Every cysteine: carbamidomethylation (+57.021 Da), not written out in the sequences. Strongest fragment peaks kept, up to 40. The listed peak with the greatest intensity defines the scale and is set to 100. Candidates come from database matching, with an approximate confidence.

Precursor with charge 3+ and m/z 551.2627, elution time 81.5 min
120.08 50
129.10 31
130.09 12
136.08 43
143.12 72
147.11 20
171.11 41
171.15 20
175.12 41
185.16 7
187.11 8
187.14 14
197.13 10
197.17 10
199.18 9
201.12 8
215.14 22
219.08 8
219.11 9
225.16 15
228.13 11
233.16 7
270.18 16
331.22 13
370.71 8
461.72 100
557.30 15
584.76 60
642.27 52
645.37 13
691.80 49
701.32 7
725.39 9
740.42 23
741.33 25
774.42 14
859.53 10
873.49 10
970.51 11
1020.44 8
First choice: GLVVDMN[+0.9840]GFEEERR (prob. 98%)
PTMs: deamidation on N7
Molecular formula: C69H110N20O25S
Theoretical neutral mass: 1650.7672 Da
Cleavages seen: 7 of 13
Protein's organism: Mus musculus
Explained peaks:
  120.08 immonium F
  143.12 a2
  171.11 b2
  175.12 y1
  270.18 b3
  331.22 y2
  461.72 y7++
  584.76 y9++
  642.27 y10++
  691.80 y11++
  701.32 y5-NH3
  741.33 y12++
  1020.44 y8-NH3

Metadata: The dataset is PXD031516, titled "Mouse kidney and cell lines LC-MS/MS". This sample is of Mus musculus origin. The enzyme used for digestion was trypsin. Fragmentation used: HCD.